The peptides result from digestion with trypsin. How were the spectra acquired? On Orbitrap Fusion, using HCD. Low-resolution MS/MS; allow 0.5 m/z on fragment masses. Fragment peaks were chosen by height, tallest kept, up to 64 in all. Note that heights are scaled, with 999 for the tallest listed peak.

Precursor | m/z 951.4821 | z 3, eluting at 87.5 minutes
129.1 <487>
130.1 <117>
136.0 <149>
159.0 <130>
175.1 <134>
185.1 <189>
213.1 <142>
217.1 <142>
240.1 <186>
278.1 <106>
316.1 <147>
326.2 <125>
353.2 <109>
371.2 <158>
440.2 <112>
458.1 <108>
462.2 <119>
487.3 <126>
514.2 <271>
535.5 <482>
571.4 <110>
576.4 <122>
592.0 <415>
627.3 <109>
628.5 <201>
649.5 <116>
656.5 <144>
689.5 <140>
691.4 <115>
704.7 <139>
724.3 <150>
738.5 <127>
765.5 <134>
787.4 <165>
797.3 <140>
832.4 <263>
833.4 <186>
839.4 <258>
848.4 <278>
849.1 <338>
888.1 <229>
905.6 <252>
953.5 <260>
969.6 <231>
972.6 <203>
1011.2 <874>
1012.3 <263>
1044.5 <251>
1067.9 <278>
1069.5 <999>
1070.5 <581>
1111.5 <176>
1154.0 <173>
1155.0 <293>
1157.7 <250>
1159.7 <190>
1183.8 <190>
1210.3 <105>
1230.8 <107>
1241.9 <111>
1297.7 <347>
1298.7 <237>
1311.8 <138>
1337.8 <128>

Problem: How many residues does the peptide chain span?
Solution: Residue count: 26.

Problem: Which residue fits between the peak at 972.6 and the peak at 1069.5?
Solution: A difference of 96.9 is observed; it matches proline (P), residue mass 97.1.

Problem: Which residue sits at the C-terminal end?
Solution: R, that is, arginine.

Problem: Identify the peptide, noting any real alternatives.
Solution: {"EKLSNFLPDLPGMIDLPGSHDNSSLR": "high"}

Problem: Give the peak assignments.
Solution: 1069.5: y10; 1011.2: y19^2; 1070.5: y10+i; 535.5: y10^2; 592.0: y11^2; 1297.7: y12; 848.4: y16^2; 1067.9: y20^2; 832.4: b7; 1044.5: b9; 1157.7: b10; 1298.7: y12+i; 969.6: b18^2; 972.6: y9; 240.1: b2-H2O; 371.2: b3; 656.5: b12^2; 1311.8: b12; 175.1: y1; 576.4: y5; 462.2: y4; 649.5: y12^2; 691.4: y6; 440.2: b4-H2O; 1241.9: y23^2; 353.2: b3-H2O; 458.1: b4 or y8^2; 1230.8: b23-H2O^2

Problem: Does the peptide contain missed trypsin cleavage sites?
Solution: The peptide has 1, after K2.

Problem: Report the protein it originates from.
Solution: Mediator of RNA polymerase II transcription subunit 19 (Med19, Q8C1S0), residues 103 to 128.

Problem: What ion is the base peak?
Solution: For m/z 1069.5, the assignment is y10: the last 10 residues (PGSHDNSSLR), charge 1+.

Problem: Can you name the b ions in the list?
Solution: b3, b7, b9, b10, b12 and b18.